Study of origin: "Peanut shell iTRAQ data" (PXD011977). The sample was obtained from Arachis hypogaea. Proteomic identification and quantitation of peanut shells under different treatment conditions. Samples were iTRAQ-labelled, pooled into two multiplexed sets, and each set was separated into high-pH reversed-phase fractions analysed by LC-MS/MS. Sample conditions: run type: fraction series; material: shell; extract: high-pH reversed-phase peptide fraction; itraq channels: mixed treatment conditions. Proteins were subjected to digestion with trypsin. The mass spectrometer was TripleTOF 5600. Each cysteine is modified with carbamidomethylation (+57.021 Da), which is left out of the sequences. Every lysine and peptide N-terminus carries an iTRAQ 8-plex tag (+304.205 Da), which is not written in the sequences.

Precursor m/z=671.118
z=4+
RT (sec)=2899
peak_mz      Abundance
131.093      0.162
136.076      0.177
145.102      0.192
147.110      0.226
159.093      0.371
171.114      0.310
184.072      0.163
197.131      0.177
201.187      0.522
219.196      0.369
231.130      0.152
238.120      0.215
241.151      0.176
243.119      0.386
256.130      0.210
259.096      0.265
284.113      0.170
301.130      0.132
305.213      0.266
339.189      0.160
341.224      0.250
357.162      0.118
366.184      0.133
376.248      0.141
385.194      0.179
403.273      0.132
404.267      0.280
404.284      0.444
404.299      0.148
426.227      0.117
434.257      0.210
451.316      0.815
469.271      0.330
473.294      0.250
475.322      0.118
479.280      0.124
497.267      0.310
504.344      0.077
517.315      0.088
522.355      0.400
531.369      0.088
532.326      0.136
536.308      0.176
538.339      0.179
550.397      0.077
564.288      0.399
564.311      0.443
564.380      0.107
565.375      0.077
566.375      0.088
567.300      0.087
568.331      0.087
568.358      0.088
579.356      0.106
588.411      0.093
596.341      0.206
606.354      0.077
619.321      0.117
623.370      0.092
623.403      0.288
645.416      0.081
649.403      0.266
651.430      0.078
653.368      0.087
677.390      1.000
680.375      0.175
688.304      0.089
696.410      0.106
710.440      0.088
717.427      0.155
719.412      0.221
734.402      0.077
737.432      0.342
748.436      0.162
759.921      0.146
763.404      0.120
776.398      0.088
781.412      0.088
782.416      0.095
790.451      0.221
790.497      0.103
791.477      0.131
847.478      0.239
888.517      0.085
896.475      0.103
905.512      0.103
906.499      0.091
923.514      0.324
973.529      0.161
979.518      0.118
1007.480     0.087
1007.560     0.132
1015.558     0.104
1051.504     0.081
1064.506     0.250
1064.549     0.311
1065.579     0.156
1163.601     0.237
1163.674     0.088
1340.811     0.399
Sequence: VCLLGCGVPTGLGAVWNTAK
Assignment confidence: 0.99
Chemical formula: C105[13C]14H197N31[15N]2O32S2
Monoisotopic mass: 2680.4654 Da
Intensity explained: 34%
Bonds covered: 10 of 19
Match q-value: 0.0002
Neutral mass: 2680.443 Da
Stretches of unproven order: L4-G7, P9-V15
Interpreted peaks: y1 451.316, y2 522.355, y3 623.403, y4 737.432, y5 923.514, y12²⁺ 759.921, b1 404.284, b2 564.311, b3 677.390, b7 1064.549, b8 1163.601, y2-H2O 504.344, y5-H2O 905.512, y5-NH3 906.499, y9-H2O²⁺ 623.370, a2 536.308, a3 649.403, PTG internal 256.130, PTGLGA internal 497.267, immonium W 159.093, tag ion 305.213